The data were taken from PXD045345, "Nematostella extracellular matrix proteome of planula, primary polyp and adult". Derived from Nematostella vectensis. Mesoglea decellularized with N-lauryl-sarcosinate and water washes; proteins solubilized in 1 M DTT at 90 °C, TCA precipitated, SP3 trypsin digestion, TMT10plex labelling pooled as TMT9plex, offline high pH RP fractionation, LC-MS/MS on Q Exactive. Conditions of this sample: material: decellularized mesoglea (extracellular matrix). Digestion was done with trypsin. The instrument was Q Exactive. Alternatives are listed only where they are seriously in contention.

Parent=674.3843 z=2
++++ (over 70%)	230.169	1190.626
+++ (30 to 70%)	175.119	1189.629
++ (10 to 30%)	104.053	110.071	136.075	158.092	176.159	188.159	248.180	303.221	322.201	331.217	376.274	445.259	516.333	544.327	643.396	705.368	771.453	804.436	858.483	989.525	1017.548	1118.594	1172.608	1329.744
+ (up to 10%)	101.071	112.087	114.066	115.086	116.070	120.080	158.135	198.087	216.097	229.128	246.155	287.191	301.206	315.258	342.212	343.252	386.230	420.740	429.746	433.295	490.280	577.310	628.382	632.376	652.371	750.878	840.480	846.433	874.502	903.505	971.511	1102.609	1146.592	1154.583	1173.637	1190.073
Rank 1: [+229.1629]-TNVVQSMLAR
Conf.: 99%
Elemental formula: C54[13C]4H103N16[15N]O17S; Theoretical neutral mass: 1346.7543 Da; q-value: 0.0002; Protein match: Phosphatidylinositol-3-phosphatase SAC1 (NEMVEDRAFT_v1g118891, A7SHY2); Location: 398-407; Observed mass: 1346.754 Da
Ion assignments: 101.071 is immonium Q, 104.053 is immonium M, 112.087 is immonium R-NH3, 158.092 is y1-NH3, 175.119 is y1, 198.087 is internal QS-H2O, 216.097 is internal QS, 229.128 is y2-NH3, 230.169 is whole tag, 246.155 is y2, 303.221 is a1, 331.217 is b1, 342.212 is y3-NH3, 445.259 is b2, 490.280 is y4, 516.333 is a3, 544.327 is b3, 577.310 is y5, 643.396 is b4, 705.368 is y6, 771.453 is b5, 804.436 is y7, 840.480 is b6-H2O, 858.483 is b6, 903.505 is y8, 971.511 is b7-H2O, 989.525 is b7, 1017.548 is y9, 1102.609 is b8, 1173.637 is b9